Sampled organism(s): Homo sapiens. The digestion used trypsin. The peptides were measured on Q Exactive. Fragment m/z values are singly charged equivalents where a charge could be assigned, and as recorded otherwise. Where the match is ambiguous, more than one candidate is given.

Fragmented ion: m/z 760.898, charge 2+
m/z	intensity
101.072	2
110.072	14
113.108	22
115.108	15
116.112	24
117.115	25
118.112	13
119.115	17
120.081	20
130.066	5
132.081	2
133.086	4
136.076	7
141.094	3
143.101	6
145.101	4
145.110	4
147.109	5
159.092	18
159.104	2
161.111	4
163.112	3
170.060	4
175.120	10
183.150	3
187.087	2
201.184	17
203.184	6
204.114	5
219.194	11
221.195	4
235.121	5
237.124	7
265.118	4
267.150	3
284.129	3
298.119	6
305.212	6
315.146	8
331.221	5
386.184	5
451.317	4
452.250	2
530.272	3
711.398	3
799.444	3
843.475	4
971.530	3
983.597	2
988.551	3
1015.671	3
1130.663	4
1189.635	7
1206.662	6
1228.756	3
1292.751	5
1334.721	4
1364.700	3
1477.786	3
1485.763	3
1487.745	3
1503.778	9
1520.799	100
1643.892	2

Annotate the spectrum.
101.072  immonium Q
120.081  immonium F
159.092  immonium W
175.120  y1
298.119  b2-NH3
315.146  b2
331.221  y2
386.184  b3
530.272  y4-NH3
843.475  y7-NH3
971.530  y8-NH3
988.551  y8
1189.635  y10-NH3
1206.662  y10
1334.721  y11
1520.799  p

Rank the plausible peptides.
WQAFQTLVSERR
Confidence in the match: 0.99

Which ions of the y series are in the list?
y1, y2, y8, y10 and y11.

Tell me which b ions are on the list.
b2 and b3.

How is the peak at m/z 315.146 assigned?
At m/z 315.146 the ion is b2, which denotes the first 2 residues (WQ), charge 1+.

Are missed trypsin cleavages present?
1 missed: after R11.